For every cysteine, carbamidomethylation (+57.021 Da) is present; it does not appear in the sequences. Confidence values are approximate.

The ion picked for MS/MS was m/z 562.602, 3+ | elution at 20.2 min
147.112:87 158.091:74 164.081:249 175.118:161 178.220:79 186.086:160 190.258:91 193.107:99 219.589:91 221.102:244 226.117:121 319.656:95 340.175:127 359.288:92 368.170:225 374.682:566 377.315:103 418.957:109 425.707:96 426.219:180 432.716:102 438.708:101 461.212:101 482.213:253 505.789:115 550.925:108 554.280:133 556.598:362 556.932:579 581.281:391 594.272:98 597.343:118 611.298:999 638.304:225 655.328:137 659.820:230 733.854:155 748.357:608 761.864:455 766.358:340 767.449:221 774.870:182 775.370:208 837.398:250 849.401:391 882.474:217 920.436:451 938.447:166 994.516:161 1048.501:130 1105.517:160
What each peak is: {"175.118": "y1 +R", "426.219": "y3 +HN", "554.280": "y4 +Q", "611.298": "y5 +G", "748.357": "y6 +H", "374.682": "y6²⁺", "849.401": "y7 +T", "920.436": "y8 +A", "1048.501": "y9 +Q", "1105.517": "y10 +G", "659.820": "y13²⁺ +GGV", "761.864": "y15²⁺ +GF", "164.081": "b1 +[+26.0157]-H", "221.102": "b2 +G", "368.170": "b3 +F", "482.213": "b5 +GG", "581.281": "b6 +V", "638.304": "b7 +G", "319.656": "b7²⁺", "766.358": "b8 +Q", "837.398": "b9 +A", "938.447": "b10 +T", "158.091": "y1-NH3", "594.272": "y5-NH3", "461.212": "b10-NH3²⁺", "193.107": "a2", "340.175": "a3", "556.598": "precursor-H2O³⁺", "556.932": "precursor-NH3³⁺", "186.086": "int. GQ"}
Best candidate: [+26.0157]-HGFGGVGQATHGQHNR (80%); else something else (20%)

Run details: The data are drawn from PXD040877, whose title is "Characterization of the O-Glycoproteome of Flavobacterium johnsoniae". The sample derives from Flavobacterium johnsoniae UW101. The sample: strain: UW101; material: soluble fraction; extract: SDS-PAGE gel bands, trypsin digest. Proteins were cut into peptides with trypsin. Note that the instrument was Orbitrap Fusion Lumos.